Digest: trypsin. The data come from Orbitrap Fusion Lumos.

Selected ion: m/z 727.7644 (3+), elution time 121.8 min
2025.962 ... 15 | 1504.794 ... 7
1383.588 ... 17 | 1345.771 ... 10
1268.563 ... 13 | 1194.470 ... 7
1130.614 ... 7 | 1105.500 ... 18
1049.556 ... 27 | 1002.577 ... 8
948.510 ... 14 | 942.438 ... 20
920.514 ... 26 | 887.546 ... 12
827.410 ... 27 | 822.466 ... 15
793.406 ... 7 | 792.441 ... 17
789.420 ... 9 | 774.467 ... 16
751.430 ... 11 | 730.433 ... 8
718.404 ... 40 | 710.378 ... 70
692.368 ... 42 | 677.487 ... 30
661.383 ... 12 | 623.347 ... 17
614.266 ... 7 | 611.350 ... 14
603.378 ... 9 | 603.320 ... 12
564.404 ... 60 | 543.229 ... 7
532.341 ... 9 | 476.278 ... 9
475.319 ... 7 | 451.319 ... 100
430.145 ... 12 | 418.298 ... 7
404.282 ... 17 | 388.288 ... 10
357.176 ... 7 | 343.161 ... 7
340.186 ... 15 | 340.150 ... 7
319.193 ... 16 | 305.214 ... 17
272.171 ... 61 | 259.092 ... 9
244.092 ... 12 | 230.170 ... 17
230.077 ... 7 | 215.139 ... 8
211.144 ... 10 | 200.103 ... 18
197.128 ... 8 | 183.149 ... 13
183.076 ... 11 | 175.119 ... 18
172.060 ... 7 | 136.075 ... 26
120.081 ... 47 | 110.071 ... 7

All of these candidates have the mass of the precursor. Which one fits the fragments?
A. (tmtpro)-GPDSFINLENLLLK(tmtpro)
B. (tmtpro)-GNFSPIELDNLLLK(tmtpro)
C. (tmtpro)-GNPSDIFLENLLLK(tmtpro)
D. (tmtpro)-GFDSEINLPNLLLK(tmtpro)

Choice B ((tmtpro)-GNFSPIELDNLLLK(tmtpro)). The b and y ions that match come to 4 for A, 9 for B, 5 for C and 4 for D.

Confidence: firm
Fragment ions: imm(F) at 120.08, whole tag at 305.21, internal-PIE at 340.19, internal-LDN at 343.16, y1 at 451.32, b2 at 476.28, y2 at 564.40, b3 at 623.35, y3 at 677.49, b4-H2O at 692.37, b4 at 710.38, b5-H2O at 789.42, b6 at 920.51, b7 at 1049.56, b11 at 1504.79